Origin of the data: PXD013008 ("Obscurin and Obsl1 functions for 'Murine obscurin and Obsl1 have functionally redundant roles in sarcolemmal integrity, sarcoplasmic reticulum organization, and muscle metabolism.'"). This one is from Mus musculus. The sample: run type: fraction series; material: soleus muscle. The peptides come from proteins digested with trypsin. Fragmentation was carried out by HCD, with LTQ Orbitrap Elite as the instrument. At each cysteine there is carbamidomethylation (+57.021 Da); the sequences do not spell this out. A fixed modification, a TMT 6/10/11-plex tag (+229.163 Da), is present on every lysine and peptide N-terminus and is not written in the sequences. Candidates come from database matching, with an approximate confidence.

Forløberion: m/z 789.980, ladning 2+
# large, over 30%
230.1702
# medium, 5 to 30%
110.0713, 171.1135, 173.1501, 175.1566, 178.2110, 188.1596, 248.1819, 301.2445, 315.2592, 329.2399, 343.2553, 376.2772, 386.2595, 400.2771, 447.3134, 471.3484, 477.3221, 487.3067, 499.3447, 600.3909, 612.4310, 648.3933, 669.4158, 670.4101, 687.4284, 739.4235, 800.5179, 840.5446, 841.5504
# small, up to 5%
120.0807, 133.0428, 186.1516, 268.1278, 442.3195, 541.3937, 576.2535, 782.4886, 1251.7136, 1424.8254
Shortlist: {"VGLLLDYEAK": "very strong"}
Explained intensity: 53%
Backbone bonds with an ion: 7 of 9
Species: Mus musculus
Precursor neutral mass: 1577.945 Da
Marked peaks: y1 376.2772 | y2 447.3134 | y4 739.4235 | b1 329.2399 | b2 386.2595 | b3 499.3447 | b4 612.4310 | b6 840.5446 | a1 301.2445 | a3 471.3484 | cleaved tag 230.1702